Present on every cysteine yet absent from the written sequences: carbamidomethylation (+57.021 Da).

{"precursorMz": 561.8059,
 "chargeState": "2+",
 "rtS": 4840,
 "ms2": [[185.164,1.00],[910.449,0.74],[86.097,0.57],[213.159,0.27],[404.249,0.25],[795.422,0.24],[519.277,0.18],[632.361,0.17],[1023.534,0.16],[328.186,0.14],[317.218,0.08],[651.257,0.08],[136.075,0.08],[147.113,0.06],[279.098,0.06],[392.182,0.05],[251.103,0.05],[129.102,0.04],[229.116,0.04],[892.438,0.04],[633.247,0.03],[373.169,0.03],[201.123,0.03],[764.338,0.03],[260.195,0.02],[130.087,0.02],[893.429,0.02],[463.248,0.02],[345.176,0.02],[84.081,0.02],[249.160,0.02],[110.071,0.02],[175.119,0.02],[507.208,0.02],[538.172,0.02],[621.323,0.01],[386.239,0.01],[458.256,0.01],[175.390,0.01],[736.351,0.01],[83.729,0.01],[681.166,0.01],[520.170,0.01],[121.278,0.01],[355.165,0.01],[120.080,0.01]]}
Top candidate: VLDYIDSGIK (almost certain, 99%)
PTMs: none
Share of listed intensity explained: 92%
Bonds covered: 9 of 9
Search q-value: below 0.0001
Organism: Bacillus atrophaeus
Order not shown by the fragments: none
Assigned peaks: 84.081 [imm. K-NH3]; 86.097 [imm. L/I]; 129.102 [y1-H2O]; 130.087 [y1-NH3]; 136.075 [imm. Y]; 147.113 [y1]; 185.164 [a2]; 201.123 [int(LD-CO)]; 213.159 [b2]; 229.116 [int(LD)]; 251.103 [int(DY-CO)]; 260.195 [y2]; 279.098 [int(DY)]; 317.218 [y3]; 328.186 [b3]; 373.169 [int(IDSG)]; 386.239 [y4-H2O]; 392.182 [int(LDY)]; 404.249 [y4]; 507.208 [int(DYID)]; 519.277 [y5]; 632.361 [y6]; 795.422 [y7]; 892.438 [y8-H2O]; 893.429 [y8-NH3]; 910.449 [y8]; 1023.534 [y9]

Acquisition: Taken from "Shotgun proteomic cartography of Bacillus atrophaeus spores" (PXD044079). The origin of the sample is Bacillus atrophaeus ATCC 9372. Conditions of this sample: strain: ATCC 9372; material: spores; extract: SDS-PAGE single band, trypsin digest. Protein digestion was performed with trypsin. Run on Q Exactive HF.